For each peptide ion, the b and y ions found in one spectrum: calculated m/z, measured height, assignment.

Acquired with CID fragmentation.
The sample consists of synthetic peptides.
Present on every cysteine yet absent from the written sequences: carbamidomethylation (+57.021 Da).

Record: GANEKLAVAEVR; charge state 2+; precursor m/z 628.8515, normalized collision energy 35
757.4567 [100] "y7"
644.3726 [83] "y6"
474.2671 [41] "y4"
274.1874 [40] "y2"
885.5516 [37] "y8"
613.3304 [36] "b6"
983.5156 [34] "b10"
573.3355 [31] "y5"
564.8222 [25] "y10++"
783.4359 [20] "b8"
372.1514 [18] "b4"
684.3675 [15] "b7"
403.2299 [9] "y3"
443.2794 [8] "y8++"
854.4730 [8] "b9"
500.2463 [7] "b5"
1014.5942 [7] "y9"
1082.5841 [5] "b11"
600.3408 [4] "y11++"
507.8008 [3] "y9++"
243.1088 [3] "b3"
1128.6372 [1] "y10"
492.2614 [1] "b10++"
392.2216 [1] "b8++"
307.1689 [1] "b6++"
175.1190 [1] "y1"

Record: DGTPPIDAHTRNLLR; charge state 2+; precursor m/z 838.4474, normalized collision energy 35
780.9339 [100] "y14++"
490.7910 [28] "y8++"
772.4788 [15] "y6"
701.8993 [7] "y12++"
980.5748 [6] "y8"
1501.7758 [2] "b14"
752.4232 [1] "y13++"
696.3199 [1] "b7"
548.3045 [1] "y9++"
515.3300 [1] "y4"
751.3915 [1] "b14++"
1161.5647 [1] "b11"
767.3570 [1] "b8"
1388.6917 [1] "b13"
653.3729 [1] "y11++"
455.2725 [1] "y7++"
638.3074 [1] "b12++"
581.2860 [1] "b11++"
581.2930 [1] "b6"
909.5377 [1] "y7"
452.7116 [1] "b9++"
274.1034 [1] "b3"
288.2030 [1] "y2"
904.4159 [1] "b9"
1095.6018 [1] "y9"
604.8466 [1] "y10++"
401.2871 [1] "y3"
371.1561 [1] "b4"
1402.7914 [1] "y12"
1005.4636 [1] "b10"
1305.7386 [1] "y11"

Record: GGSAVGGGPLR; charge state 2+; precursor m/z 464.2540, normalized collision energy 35
556.3202 [100] "y6"
372.1878 [45] "b5"
499.2987 [24] "y5"
655.3886 [23] "y7"
429.2092 [12] "b6"
442.2773 [9] "y4"
273.1194 [9] "b4"
385.2558 [5] "y3"
486.2307 [4] "b7"
407.2325 [4] "y9++"
753.3890 [3] "b10"
543.2521 [3] "b8"
726.4257 [3] "y8"
175.1190 [2] "y1"
363.7165 [1] "y8++"
202.0822 [1] "b3"
328.1979 [1] "y7++"
435.7432 [1] "y10++"
288.2030 [1] "y2"
640.3049 [1] "b9"
813.4577 [1] "y9"
278.6637 [1] "y6++"
250.1530 [1] "y5++"

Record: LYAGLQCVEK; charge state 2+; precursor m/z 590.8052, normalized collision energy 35
904.4557 [100] "y8"
833.4186 [41] "y7"
905.4550 [40] "b8"
277.1547 [28] "b2"
663.3130 [25] "y5"
452.7315 [21] "y8++"
535.2545 [14] "y4"
534.2631 [11] "y9++"
518.2973 [10] "b5"
348.1918 [10] "b3"
776.3971 [8] "y6"
646.3559 [7] "b6"
1034.4976 [7] "b9"
405.2133 [3] "b4"
276.1554 [3] "y2"
1067.5190 [3] "y9"
375.2238 [2] "y3"
806.3865 [1] "b7"
388.7022 [1] "y6++"
332.1602 [1] "y5++"
417.2129 [1] "y7++"

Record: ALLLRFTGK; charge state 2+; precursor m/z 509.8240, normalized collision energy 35
834.5196 [100] "y7"
721.4355 [85] "y6"
608.3515 [44] "y5"
815.5138 [37] "b7"
872.5353 [35] "b8"
567.3977 [19] "b5"
452.2504 [14] "y4"
714.4661 [12] "b6"
411.2966 [2] "b4"
947.6036 [2] "y8"
226.6288 [1] "y4++"
408.2605 [1] "b7++"
436.7713 [1] "b8++"
304.6794 [1] "y5++"
357.7367 [1] "b6++"